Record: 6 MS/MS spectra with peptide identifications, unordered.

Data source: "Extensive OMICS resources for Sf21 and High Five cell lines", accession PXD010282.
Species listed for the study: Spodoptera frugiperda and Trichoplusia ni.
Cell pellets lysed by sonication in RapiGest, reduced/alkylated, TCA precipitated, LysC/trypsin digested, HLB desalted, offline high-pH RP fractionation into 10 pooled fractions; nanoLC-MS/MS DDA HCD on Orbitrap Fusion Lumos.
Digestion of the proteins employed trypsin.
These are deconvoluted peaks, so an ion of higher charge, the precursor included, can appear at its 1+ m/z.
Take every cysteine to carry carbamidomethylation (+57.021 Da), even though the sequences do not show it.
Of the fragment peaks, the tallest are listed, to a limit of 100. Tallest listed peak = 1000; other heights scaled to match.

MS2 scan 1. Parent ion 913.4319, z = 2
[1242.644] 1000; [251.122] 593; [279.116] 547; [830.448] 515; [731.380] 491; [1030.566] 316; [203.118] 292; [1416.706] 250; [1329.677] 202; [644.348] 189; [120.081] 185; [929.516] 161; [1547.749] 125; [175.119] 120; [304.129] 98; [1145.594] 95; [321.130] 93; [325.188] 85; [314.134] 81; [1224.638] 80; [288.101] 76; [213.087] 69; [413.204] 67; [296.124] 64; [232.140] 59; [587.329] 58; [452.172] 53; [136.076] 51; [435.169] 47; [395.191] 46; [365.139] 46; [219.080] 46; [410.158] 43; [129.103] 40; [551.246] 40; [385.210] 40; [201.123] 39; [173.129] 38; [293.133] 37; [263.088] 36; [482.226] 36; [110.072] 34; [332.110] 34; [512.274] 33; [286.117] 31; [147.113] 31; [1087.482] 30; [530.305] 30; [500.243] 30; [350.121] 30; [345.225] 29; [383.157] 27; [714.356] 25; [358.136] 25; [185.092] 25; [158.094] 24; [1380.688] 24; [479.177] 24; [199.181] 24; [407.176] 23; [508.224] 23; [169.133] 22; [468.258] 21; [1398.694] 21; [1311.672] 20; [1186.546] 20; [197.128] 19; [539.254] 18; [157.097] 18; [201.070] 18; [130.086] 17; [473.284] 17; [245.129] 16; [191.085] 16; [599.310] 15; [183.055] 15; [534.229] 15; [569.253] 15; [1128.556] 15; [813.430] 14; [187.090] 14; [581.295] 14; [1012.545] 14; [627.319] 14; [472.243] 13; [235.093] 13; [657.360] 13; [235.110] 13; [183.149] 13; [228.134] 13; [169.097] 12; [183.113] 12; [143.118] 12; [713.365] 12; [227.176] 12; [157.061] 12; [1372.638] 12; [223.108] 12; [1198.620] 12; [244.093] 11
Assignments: 120.081: immonium F; 157.097: int SP-28; 158.094: y1-17; 173.129: int TV-28; 175.119: y1; 183.113: int TV-18; 185.092: int SP; 191.085: int MS-28; 201.070: int MS-18; 201.123: int TV; 213.087: int PD; 219.080: int MS; 232.140: y2; 235.093: int MM-28; 251.122: a2; 263.088: int MM; 279.116: b2; 296.124: int PDT-18; 314.134: int PDT; 332.110: int MMS-18; 345.225: y3; 350.121: int MMS; 410.158: b3; 413.204: int PDTV; 473.284: y5; 479.177: b4-18; 512.274: int PDTVV; 530.305: y6; 587.329: y7; 627.319: y8-17; 644.348: y8; 713.365: y9-18; 714.356: y9-17; 731.380: y9; 813.430: y10-17; 830.448: y10; 929.516: y11; 1012.545: y12-18; 1030.566: y12; 1128.556: y13-17; 1145.594: y13; 1224.638: y14-18; 1242.644: y14; 1311.672: y15-18; 1329.677: y15; 1398.694: y16-18; 1416.706: y16; 1547.749: y17
Proposed peptides:
1. FMMSSPDTVVSGGGGALGR - 99%
Residues whose order the peaks leave open: F1-M2, G15-A16

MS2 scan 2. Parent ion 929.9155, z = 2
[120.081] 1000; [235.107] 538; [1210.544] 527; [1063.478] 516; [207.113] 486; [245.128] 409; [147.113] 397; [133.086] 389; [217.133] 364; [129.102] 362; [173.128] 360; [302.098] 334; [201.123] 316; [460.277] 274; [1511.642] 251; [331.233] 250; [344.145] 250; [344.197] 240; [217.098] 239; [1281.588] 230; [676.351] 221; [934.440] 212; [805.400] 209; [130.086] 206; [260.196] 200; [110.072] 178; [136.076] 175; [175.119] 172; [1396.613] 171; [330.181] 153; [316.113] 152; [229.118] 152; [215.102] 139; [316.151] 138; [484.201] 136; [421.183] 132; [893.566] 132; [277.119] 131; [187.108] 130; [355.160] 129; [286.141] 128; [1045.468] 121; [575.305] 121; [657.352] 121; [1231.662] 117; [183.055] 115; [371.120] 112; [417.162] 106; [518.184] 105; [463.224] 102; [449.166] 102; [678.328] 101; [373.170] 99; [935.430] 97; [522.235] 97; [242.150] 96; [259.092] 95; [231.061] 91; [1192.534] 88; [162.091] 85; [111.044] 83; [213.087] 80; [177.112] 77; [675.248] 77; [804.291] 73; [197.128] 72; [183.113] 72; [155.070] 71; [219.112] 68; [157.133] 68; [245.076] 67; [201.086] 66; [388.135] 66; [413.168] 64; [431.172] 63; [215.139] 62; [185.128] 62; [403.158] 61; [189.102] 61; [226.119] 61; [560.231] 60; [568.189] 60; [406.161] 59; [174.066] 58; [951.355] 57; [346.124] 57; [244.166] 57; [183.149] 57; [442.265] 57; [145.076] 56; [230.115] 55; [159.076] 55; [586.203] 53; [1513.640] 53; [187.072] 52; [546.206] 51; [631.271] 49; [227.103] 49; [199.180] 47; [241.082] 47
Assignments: 120.081: immonium F; 129.102: y1-18; 130.086: y1-17; 147.113: y1; 157.133: int AI-28; 159.076: int DA-28; 173.128: int SI-28; 183.113: int SI-18; 185.128: int AI; 187.072: int DA; 201.086: int EA; 201.123: int SI; 207.113: a2; 217.098: b2-18; 219.112: int AF; 229.118: int ID; 231.061: int DD; 235.107: b2; 241.082: int EE-18; 245.076: int DE; 259.092: int EE; 260.196: y2; 277.119: int FE; 302.098: int DDA; 316.113: int DEA; 316.151: int SID; 330.181: b3-18; 331.233: y3; 344.145: int IDD; 346.124: int ETD; 388.135: int EEE; 406.161: int FEE; 417.162: int TDEA; 442.265: y4-18; 449.166: int DDAF; 460.277: y4; 463.224: b4; 560.231: b5-18; 575.305: y5; 631.271: b6-18; 676.351: y6; 805.400: y7; 934.440: y8; 1045.468: y9-18; 1063.478: y9; 1192.534: y10-18; 1210.544: y10; 1281.588: y11; 1396.613: y12; 1511.642: y13
Proposed peptides:
1. FSIDDAFEEETDEAIK - 99%
Residues whose order the peaks leave open: F1-S2

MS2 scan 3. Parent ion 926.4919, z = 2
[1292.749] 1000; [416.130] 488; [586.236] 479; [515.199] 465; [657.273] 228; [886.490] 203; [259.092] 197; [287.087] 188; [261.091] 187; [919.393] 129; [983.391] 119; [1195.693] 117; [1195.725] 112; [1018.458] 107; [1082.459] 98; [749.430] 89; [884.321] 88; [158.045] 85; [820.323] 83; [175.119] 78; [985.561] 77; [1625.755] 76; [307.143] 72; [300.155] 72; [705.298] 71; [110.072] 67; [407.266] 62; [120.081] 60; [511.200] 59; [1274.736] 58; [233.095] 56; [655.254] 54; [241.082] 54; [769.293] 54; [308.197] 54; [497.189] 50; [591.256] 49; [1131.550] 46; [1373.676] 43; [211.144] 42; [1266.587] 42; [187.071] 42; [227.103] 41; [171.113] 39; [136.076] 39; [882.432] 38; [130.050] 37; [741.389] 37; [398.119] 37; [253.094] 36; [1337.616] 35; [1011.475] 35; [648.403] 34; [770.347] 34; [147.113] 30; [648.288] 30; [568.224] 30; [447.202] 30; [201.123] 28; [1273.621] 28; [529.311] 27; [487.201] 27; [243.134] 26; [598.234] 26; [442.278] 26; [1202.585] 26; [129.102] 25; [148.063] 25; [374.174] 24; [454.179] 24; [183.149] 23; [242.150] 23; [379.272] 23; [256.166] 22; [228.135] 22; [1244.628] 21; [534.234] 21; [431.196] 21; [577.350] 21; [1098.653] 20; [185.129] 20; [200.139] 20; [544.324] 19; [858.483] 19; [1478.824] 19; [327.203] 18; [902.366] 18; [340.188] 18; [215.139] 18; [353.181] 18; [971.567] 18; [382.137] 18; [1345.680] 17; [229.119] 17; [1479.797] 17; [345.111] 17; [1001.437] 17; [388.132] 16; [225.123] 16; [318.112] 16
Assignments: 110.072: immonium H; 120.081: immonium F; 175.119: y1; 233.095: a2; 256.166: int AAI; 261.091: b2; 300.155: int ELG; 308.197: int PPL; 327.203: int AAAI; 374.174: b3; 407.266: int PPLV; 431.196: b4; 544.324: int PPLVH; 577.350: y5; 749.430: y7; 886.490: y8; 985.561: y9; 1098.653: y10; 1195.693: y11; 1274.736: y12-18; 1292.749: y12; 1478.824: y14
Proposed peptides:
1. MELGEPPLVHTAAAIFR - 99%
Residues whose order the peaks leave open: M1-E2, T11-A12, A13-F16

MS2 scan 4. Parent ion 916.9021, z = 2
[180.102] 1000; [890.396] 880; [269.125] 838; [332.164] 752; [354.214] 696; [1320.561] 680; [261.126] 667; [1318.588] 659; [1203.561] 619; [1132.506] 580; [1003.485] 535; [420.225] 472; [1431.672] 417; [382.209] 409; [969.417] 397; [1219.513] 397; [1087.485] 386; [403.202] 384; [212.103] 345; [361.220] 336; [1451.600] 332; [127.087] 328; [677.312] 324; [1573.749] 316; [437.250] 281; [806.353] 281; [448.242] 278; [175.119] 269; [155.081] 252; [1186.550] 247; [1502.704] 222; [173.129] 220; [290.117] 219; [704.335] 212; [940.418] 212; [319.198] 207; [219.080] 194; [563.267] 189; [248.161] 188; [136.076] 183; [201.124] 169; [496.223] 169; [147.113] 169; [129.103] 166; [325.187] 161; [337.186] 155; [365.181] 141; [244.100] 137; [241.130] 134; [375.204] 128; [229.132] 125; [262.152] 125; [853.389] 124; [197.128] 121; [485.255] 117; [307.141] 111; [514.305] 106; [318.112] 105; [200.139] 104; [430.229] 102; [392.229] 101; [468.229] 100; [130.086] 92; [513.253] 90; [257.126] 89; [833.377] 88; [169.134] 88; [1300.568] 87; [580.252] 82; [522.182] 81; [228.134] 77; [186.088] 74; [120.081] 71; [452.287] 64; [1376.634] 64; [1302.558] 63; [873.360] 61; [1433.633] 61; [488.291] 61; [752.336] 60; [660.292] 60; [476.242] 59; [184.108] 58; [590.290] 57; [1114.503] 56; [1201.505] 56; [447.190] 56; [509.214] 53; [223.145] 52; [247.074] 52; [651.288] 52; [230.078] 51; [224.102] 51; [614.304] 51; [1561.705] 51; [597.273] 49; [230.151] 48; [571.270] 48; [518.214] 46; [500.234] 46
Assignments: 127.087: a2; 129.103: y1-18; 130.086: y1-17; 136.076: immonium Y; 147.113: y1; 155.081: b2; 230.151: y2-18; 241.130: a3; 248.161: y2; 269.125: b3; 319.198: y3; 325.187: int PNL; 354.214: a4; 365.181: b4-17; 382.209: b4; 430.229: y4-18; 448.242: y4; 485.255: a5; 496.223: b5-17; 513.253: b5; 522.182: int YEND; 563.267: y5; 597.273: b6-17; 677.312: y6; 806.353: y7; 969.417: y8; 1201.505: y10-18; 1219.513: y10; 1302.558: y11-18; 1320.561: y11; 1451.600: y12
Proposed peptides:
1. GPNLMTSYYENDEATK - 99%
Residues whose order the peaks leave open: G1-P2, S7-Y8

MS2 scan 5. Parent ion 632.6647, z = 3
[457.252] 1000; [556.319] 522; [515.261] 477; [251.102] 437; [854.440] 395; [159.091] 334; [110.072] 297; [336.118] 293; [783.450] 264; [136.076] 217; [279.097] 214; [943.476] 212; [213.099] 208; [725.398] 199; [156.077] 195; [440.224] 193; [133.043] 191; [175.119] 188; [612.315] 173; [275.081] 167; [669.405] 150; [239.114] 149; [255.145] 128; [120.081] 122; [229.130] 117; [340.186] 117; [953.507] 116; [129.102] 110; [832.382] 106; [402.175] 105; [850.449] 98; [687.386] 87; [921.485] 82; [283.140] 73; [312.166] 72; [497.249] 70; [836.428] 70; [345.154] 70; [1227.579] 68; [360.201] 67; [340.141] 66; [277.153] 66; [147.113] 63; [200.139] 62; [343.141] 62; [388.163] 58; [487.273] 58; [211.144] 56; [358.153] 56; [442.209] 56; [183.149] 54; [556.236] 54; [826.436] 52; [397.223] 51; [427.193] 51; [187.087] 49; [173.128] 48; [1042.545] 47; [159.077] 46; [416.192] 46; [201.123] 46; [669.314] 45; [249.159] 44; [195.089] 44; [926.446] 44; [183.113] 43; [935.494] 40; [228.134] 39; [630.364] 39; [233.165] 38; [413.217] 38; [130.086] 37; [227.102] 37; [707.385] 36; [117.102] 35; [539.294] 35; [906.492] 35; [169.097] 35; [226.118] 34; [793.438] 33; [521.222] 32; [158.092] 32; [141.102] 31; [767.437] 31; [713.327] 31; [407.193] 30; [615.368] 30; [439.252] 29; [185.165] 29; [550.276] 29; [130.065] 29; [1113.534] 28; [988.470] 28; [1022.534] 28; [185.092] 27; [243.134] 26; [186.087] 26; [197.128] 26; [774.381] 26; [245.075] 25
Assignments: 110.072: immonium H; 133.043: immonium C(cam); 136.076: immonium Y; 158.092: y1-17; 175.119: y1; 183.149: int LP-28; 186.087: int GQ; 197.128: int VP; 200.139: int NI-28; 211.144: int LP; 228.134: int NI; 229.130: y4^2+; 239.114: b2; 243.134: int LE; 249.159: int YL-28; 275.081: int CN; 277.153: int YL; 283.140: int PGQ; 340.186: int PLE; 360.201: y3; 388.163: int CNI; 402.175: b3; 439.252: int PLEV; 440.224: y4-17; 457.252: y4; 497.249: b4-18; 515.261: b4; 539.294: y5-17; 556.319: y5; 612.315: b5; 669.405: y6; 707.385: b6-18; 713.327: int PLEVCN; 725.398: b6; 783.450: y7; 836.428: b7-18; 854.440: b7; 926.446: y8-17; 935.494: b8-18; 943.476: y8; 953.507: b8; 1042.545: y9; 1113.534: b9; 1227.579: b10
Proposed peptides:
1. HTYLPLEVCNIVPGQR - 99%
Residues whose order the peaks leave open: H1-T2, G14-Q15

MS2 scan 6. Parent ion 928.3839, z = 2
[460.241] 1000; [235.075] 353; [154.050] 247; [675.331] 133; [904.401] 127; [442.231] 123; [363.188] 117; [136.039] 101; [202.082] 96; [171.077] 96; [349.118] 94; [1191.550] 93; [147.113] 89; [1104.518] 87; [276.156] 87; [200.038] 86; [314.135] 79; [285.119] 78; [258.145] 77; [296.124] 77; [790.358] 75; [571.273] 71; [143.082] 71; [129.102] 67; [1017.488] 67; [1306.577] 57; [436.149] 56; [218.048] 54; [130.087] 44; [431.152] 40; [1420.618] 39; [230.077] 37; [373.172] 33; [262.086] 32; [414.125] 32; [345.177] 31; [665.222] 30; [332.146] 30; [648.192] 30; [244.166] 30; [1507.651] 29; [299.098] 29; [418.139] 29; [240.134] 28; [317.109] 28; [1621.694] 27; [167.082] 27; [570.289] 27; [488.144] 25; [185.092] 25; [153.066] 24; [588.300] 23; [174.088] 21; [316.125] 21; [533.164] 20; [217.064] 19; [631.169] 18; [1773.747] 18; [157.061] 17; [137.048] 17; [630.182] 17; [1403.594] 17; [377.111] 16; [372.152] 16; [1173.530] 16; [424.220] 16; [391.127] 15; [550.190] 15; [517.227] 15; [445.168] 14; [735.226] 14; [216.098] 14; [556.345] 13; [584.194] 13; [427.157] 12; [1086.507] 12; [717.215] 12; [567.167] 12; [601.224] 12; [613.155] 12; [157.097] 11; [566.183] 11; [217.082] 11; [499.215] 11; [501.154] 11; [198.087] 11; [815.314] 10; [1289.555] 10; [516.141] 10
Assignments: 129.102: y1-18; 130.087: y1-17; 147.113: y1; 157.097: int PS-28; 167.082: int PS-18; 171.077: b2-64; 174.088: int NS-28; 185.092: int PS; 198.087: int SQ-18; 202.082: int NS; 216.098: int SQ; 217.064: b2-18; 217.082: int SE; 230.077: int ND; 235.075: b2; 258.145: y2-18; 262.086: int M(ox)N; 276.156: y2; 285.119: b3-64; 296.124: int PSE-18; 299.098: int SND-18; 314.135: int PSE; 316.125: int NSN; 317.109: int SND; 345.177: y3-18; 349.118: b3; 363.188: y3; 372.152: b4-64; 418.139: b4-18; 431.152: int NSND; 436.149: b4; 442.231: y4-18; 445.168: int NDSQ; 460.241: y4; 533.164: b5-17; 550.190: b5; 570.289: y5-18; 571.273: y5-17; 588.300: y5; 601.224: b6-64; 648.192: b6-17; 665.222: b6; 675.331: y6; 735.226: b7-17; 790.358: y7; 904.401: y8; 1017.488: y9; 1086.507: y10-18; 1104.518: y10; 1173.530: y11-18; 1191.550: y11; 1289.555: y12-17; 1306.577: y12; 1403.594: y13-17; 1420.618: y13; 1507.651: y14; 1621.694: y15
Proposed peptides:
1. SM(ox)NSNDSSLNDSQPSEK - 99%
Residues whose order the peaks leave open: S1-M2